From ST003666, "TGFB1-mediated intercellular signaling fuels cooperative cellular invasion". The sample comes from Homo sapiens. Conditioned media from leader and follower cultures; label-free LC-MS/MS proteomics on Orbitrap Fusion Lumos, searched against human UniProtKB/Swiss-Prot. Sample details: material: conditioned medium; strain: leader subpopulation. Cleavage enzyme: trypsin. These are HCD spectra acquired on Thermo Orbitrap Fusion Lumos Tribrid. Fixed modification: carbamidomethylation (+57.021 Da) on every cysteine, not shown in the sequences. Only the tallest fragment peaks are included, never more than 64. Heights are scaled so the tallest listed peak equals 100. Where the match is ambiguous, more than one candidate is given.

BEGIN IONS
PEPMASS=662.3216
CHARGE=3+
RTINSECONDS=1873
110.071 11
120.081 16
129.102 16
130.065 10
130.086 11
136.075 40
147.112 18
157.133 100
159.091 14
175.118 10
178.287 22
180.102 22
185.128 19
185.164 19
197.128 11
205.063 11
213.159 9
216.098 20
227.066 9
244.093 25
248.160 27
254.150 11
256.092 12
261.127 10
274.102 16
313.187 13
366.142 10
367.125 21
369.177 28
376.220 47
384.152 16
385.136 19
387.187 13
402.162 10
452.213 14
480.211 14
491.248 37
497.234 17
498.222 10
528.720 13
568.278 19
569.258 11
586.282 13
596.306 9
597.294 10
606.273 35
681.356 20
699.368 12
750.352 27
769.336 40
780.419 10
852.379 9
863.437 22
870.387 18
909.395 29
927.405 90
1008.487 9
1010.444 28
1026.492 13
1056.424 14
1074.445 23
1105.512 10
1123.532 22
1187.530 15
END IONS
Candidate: AIQDGTIVLM(ox)GTYDDGATK (confidence 99%)
Mods: oxidation on M10
Precursor error: -1.5 ppm
Share of listed intensity explained: 72%
Bond coverage: 14 of 18
Protein: Protein FAM3C (FAM3C, Q92520)
Residues: 138-156
Organism: Homo sapiens
Measured neutral mass: 1983.943 Da
Stretches of unproven order: A1-I2, D4-T6, G16-A17
Peak identities: 147.112 is y1 | 248.160 is y2 | 376.220 is y4 | 491.248 is y5 | 606.273 is y6 | 769.336 is y7 | 870.387 is y8 | 927.405 is y9 | 1074.445 is y10 | 1187.530 is y11 | 185.128 is b2 | 313.187 is b3 | 586.282 is b6 | 699.368 is b7 | 129.102 is y1-H2O | 130.086 is y1-NH3 | 180.102 is y4-NH3^2 | 852.379 is y8-H2O | 909.395 is y9-H2O | 1010.444 is y10-CH4SO | 1056.424 is y10-H2O | 528.720 is y10-H2O^2 | 1123.532 is y11-CH4SO | 568.278 is b6-H2O | 569.258 is b6-NH3 | 681.356 is b7-H2O | 780.419 is b8-H2O | 157.133 is a2 | 185.164 is int IV-CO | 205.063 is int M(ox)G | 213.159 is int IV | 216.098 is int QD-CO | 244.093 is int QD | 256.092 is int DGT-H2O | 261.127 is int LM(ox) | 274.102 is int DGT | 387.187 is int DGTI | 402.162 is int QDGT | 136.075 is Y immonium